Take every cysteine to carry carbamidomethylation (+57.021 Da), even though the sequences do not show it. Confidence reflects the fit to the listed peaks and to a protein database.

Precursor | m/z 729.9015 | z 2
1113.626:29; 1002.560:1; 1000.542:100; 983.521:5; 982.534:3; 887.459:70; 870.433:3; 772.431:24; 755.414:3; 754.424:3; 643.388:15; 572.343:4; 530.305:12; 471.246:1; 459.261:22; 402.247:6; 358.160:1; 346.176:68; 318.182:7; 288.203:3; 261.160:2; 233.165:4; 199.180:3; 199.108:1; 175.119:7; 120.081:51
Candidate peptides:
1. (+27.99)-GLFIIDELQNLR, probability 90%
Elemental formula: C66H107N17O20; Calculated monoisotopic mass: 1457.7878 Da; Error: +0.4 ppm; Matched intensity: 98%; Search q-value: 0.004; Protein: thioredoxin-dependent peroxiredoxin (LOC113493007, A0A7E5VE60); Taxon: Trichoplusia ni; Measured neutral mass: 1457.788 Da
Peak assignments: 1000.54 y8+, 887.46 y7+, 346.18 b3+, 120.08 Imm-F, 1113.63 y9+, 772.43 y6+, 459.26 b4+, 643.39 y5+, 530.31 y4+, 318.18 a3+, 175.12 y1+, 402.25 y3+, 983.52 y8-NH3+, 233.17 internal LF-CO, 572.34 b5+, 288.20 y2+, 870.43 y7-NH3+, 982.53 y8-H2O+, 754.42 y6-H2O+, 261.16 internal LF, 199.11 b2+, 358.16 internal IDE, 471.25 internal IIDE

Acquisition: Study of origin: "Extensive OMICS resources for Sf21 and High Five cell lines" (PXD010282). The study covers Spodoptera frugiperda and Trichoplusia ni. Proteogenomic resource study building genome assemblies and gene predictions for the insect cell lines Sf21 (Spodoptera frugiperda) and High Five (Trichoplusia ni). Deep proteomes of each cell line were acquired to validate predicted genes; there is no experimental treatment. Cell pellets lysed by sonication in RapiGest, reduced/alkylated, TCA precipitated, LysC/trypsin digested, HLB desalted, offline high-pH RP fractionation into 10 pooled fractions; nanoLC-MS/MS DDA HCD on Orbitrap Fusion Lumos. Sample details: strain: High Five; material: cells; extract: tryptic peptides, high pH reversed-phase prefractionated; method: MaxQuant Andromeda peak list, HCD FTMS. Proteolysis was carried out with trypsin. Multiply charged fragments may be listed at their singly charged m/z, since the data were charge-deconvoluted.